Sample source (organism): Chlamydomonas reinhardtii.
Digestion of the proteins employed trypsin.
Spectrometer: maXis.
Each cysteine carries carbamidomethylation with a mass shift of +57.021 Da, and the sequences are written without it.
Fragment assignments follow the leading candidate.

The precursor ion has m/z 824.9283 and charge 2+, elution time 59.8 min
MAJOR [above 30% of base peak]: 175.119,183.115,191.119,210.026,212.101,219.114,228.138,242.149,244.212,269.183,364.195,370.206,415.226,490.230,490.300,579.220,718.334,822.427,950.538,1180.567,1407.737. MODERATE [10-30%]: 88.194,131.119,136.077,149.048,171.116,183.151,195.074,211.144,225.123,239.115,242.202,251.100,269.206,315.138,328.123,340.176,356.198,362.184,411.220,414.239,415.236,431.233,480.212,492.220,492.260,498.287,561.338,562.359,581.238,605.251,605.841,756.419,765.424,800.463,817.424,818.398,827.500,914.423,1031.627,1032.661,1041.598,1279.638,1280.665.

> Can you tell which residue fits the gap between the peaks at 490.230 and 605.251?
Subtraction gives 115.021, which matches the residue mass of aspartate (D) (115.027).

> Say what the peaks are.
136.077 -> immonium Y, 175.119 -> y1, 225.123 -> b2-NH3, 242.149 -> b2, 370.206 -> b3, 490.230 -> y4, 605.251 -> y5, 718.334 -> y6, 1180.567 -> y10, 1279.638 -> y11, 1407.737 -> y12

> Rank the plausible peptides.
{"LQQVSYLVLDEADR": "99%"}